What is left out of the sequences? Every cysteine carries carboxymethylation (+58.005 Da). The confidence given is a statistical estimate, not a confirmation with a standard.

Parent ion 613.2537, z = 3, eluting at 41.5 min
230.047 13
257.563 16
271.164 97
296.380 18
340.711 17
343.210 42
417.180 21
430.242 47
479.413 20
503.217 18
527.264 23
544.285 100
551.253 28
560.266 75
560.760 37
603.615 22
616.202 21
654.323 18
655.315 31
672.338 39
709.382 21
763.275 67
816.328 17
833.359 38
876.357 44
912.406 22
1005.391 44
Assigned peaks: {"y3": 343.210, "y7++": 417.180, "y4": 430.242, "y5-NH3": 527.264, "y5": 544.285, "b5": 616.202, "y6-NH3": 655.315, "y6": 672.338, "b6": 763.275, "y7-NH3": 816.328, "y7": 833.359, "b7": 876.357, "b8": 1005.391}
Plausible peptides:
1) TTCHDFLECQNSPAR [near certain]
PTMs: only the fixed ones
Chemical formula: C74H112N22O29S2
Theoretical neutral mass: 1836.7407 Da
Matched intensity: 56%
Backbone bonds with an ion: 8 of 14
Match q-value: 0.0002
Measured neutral mass: 1836.739 Da
Residues whose order the peaks leave open: T1-D5, P13-R15

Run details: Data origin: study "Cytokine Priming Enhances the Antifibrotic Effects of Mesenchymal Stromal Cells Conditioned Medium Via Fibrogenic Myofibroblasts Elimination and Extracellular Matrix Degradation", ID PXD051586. organism=Homo sapiens. The sample: strain: adipose-derived mesenchymal stromal cells; material: conditioned medium; treatment: none (resting); extract: proteins retained on 3 kDa filter. Proteolytic enzyme: trypsin. Acquired on Orbitrap Fusion.